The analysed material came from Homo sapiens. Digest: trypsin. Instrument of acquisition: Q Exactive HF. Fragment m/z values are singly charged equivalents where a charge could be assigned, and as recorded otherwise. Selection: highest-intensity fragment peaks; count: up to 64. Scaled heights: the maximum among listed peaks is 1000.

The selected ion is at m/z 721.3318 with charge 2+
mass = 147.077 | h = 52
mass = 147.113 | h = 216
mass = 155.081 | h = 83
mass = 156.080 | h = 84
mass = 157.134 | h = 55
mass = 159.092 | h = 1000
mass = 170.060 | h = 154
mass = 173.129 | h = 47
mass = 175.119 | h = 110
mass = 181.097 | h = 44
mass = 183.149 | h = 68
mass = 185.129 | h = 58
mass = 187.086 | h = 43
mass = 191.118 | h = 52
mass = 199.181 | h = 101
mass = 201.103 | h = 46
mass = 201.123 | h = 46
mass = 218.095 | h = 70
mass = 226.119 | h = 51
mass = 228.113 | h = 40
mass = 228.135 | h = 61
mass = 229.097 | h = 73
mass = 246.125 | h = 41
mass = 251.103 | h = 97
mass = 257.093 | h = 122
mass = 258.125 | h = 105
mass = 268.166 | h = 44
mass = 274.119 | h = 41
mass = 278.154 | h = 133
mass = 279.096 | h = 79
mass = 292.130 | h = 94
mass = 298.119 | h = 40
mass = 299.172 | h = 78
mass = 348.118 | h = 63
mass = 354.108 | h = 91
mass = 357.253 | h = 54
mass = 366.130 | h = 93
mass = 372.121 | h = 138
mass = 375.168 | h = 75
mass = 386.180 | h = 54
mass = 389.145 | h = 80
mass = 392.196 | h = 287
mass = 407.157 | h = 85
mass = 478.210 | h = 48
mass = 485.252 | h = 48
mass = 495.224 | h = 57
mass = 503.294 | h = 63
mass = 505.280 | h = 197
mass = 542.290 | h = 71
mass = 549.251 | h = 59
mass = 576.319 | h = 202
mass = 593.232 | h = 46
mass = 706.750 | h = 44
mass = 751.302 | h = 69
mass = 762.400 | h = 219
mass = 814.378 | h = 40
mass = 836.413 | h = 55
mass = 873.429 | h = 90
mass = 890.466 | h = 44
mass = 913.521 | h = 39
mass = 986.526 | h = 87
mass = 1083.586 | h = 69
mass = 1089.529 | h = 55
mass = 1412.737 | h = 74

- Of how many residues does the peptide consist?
  11 residues in total.

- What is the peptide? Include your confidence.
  {"WSDYQWAINMK": 0.99}

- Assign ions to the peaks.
  147.11 [y1+] | 157.13 [internal AI-CO] | 159.09 [imm W] | 185.13 [internal AI] | 228.14 [internal IN] | 246.13 [a2+] | 251.10 [internal DY-CO] | 258.13 [internal WA] | 274.12 [b2+] | 278.15 [y2+] | 279.10 [internal DY] | 292.13 [internal YQ] | 299.17 [internal AIN] | 348.12 [internal SDY-H2O] | 366.13 [internal SDY] | 375.17 [y3-NH3+] | 386.18 [internal QWA] | 389.15 [b3+] | 392.20 [y3+] | 407.16 [internal DYQ] | 478.21 [internal YQW] | 485.25 [internal WAIN] | 505.28 [y4+] | 576.32 [y5+] | 593.23 [internal DYQW] | 762.40 [y6+] | 873.43 [y7-NH3+]

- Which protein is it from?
  Mediator of RNA polymerase II transcription subunit 24 (MED24, O75448), residues 18 to 28.

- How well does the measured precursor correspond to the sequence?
  Against the calculated m/z of 721.3321, the error is -0.4 ppm.

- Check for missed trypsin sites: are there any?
  None.

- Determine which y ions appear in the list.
  y1, y2, y3, y4, y5 and y6.